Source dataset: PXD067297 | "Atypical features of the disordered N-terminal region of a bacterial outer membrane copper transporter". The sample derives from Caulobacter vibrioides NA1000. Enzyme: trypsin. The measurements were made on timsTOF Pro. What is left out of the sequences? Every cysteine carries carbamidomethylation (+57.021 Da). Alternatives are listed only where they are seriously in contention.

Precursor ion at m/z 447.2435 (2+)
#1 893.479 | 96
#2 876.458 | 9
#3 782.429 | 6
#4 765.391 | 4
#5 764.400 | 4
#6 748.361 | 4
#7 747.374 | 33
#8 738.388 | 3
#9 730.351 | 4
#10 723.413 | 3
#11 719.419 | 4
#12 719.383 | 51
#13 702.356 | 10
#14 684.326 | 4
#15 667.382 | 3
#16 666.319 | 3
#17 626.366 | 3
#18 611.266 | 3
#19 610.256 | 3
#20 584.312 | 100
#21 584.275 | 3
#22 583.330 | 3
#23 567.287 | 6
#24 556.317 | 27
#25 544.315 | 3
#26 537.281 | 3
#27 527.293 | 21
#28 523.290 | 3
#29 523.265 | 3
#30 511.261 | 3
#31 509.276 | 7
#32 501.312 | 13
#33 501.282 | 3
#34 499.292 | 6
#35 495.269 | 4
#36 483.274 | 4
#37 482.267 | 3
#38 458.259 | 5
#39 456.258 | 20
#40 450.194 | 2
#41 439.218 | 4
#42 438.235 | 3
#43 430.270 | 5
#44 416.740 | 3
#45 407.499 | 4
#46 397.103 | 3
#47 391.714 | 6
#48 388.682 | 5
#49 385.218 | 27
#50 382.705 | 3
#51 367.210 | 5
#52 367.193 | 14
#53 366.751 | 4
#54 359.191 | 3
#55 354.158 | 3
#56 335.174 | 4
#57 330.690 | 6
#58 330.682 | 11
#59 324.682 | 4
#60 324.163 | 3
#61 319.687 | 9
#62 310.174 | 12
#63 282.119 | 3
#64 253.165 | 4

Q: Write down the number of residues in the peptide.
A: The peptide is 8 residues long.

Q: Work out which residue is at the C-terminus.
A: The residue is lysine (K).

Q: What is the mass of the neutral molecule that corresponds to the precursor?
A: It is 892.472 Da, since (m/z − 1.00728) × 2 gives that value.

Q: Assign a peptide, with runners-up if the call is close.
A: RLDAAGYK (confidence 99%)

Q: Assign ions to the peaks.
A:
  253.17 b(2)-NH3+
  310.17 y(2)+
  367.19 y(3)+
  367.21 b(3)-H2O+
  385.22 b(3)+
  438.24 y(4)+
  456.26 b(4)+
  509.28 y(5)+
  527.29 b(5)+
  556.32 a(6)+
  567.29 b(6)-NH3+
  584.31 b(6)+
  719.38 y(7)-H2O+
  730.35 b(7)-NH3+
  747.37 b(7)+
  893.48 parent+

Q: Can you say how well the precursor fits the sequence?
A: theoretical_mz=447.2456; error=-4.7 ppm.